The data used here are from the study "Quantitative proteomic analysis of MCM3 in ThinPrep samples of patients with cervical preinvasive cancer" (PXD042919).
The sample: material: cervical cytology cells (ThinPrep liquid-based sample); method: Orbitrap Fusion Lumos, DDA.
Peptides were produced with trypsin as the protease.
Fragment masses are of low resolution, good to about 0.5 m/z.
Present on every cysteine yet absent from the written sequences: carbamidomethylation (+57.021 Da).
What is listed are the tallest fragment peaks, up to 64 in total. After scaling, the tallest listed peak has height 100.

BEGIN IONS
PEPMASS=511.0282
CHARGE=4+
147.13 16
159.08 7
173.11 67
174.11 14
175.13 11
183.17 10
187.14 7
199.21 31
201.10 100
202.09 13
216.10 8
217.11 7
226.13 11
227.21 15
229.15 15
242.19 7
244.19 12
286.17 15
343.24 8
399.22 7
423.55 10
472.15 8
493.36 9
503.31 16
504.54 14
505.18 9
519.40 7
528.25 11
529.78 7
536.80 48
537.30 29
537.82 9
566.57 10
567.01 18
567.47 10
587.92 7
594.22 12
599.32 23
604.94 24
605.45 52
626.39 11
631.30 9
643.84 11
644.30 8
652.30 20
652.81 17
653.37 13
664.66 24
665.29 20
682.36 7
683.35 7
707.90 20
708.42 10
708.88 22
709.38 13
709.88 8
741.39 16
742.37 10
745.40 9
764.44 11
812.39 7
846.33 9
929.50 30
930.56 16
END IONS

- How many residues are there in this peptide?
  18 residues long.

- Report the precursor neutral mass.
  2040.084 Da, which is the difference m/z − 1.00728 multiplied by 4.

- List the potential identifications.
  DLDGLIKVDPETNKNITR
Confidence in the match: 0.99
Next best: none found

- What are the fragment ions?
  a2	201.10
y16(3+)	605.45
y9(2+)	536.80
y12(2+)	707.90
y4	503.31
b2	229.15
y10(2+)	594.22
y11(2+)	643.84
y13(2+)	764.44
y6	745.40
y7	846.33
y5	631.30

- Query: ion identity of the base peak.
  m/z 201.10 is a2: the first 2 residues (DL), charge 1+, minus CO.